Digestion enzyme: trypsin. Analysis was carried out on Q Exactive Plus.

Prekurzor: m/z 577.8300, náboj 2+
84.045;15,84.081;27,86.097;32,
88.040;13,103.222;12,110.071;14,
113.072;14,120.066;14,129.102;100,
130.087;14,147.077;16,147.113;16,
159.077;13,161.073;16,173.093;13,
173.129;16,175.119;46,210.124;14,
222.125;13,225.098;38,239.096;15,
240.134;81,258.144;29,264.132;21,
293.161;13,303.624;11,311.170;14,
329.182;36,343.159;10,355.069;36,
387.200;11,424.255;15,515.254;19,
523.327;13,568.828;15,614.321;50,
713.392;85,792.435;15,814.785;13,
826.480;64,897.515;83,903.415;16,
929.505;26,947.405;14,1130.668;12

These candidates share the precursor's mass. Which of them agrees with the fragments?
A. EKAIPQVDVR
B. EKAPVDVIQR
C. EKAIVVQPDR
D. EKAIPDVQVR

Best fit: C
b and y ions that find a matching peak: 6 for A, 5 for B, 9 for C and 6 for D.

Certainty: secure
Ions assigned:
y1: 175.119
y3: 387.200
y4: 515.254
y5: 614.321
y6: 713.392
y7: 826.480
y8: 897.515
b2: 258.144
b3: 329.182
b2-H2O: 240.134
b3-H2O: 311.170
b4-H2O: 424.255
b5-H2O: 523.327
prec-H2O^2: 568.828
imm(E-H2O): 84.045
imm(K-NH3): 84.081
imm(L/I): 86.097
imm(D): 88.040